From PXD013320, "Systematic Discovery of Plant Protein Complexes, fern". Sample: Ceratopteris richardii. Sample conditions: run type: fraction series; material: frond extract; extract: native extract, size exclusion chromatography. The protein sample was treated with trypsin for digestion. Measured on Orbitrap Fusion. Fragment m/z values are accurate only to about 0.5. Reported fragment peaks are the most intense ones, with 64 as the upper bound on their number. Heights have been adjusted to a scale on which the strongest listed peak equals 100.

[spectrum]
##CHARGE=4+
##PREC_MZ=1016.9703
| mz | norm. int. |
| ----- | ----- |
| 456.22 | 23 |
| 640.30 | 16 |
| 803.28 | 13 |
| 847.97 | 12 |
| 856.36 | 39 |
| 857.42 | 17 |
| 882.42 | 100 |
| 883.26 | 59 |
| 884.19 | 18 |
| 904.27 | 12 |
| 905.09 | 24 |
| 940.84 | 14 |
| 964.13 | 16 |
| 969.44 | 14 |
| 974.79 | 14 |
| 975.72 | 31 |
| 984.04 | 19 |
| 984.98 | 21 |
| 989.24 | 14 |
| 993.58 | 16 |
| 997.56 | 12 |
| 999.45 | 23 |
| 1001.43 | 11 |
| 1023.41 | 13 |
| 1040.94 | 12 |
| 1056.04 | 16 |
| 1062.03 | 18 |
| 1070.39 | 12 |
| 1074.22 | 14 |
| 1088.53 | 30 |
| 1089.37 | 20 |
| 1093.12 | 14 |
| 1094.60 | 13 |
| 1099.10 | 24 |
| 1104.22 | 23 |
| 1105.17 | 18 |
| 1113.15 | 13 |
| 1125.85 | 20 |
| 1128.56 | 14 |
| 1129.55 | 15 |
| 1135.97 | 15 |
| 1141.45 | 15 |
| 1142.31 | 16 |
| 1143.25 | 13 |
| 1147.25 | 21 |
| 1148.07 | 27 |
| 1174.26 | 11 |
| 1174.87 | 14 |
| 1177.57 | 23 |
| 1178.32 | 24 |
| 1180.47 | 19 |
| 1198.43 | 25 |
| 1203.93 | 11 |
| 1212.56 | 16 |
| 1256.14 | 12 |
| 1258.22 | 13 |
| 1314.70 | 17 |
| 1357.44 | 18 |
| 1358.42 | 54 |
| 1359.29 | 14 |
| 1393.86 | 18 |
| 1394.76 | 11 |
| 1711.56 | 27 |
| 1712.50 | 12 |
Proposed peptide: [Acetyl]-ASTEDKEPLEHASNEEAEESKPGAEEEDTGAEVAPIVK
Confidence: 99%
Modified residues: acetylation on the N-terminus; Formula: C169H266N44O72; Monoisotopic mass: 4063.8506 Da; Intensity explained: 35%; Backbone bonds with an ion: 13 of 37; Species: Ceratopteris richardii; Stretches of unproven order: A1-E7, P8-E10, N14-E16, P22-E25, E26-E32, V33-A34, P35-K38
Fragment assignments: 1358.42 y26++, 856.36 y17++, 1711.56 y17, 905.09 b16++, 1177.57 b21++, 456.22 y4, 1104.22 b31+++ or b20-H2O++, 1147.25 b32+++, 1393.86 y27++, 1357.44 y13, 1314.70 y25++, 640.30 b11++, 1142.31 b10, 964.13 y19++, 940.84 b17++, 1128.56 y22++, 1093.12 y21++, 803.28 b7, 1143.25 b10 13C, 1113.15 b20++, 1712.50 y17 13C, 1203.93 b34+++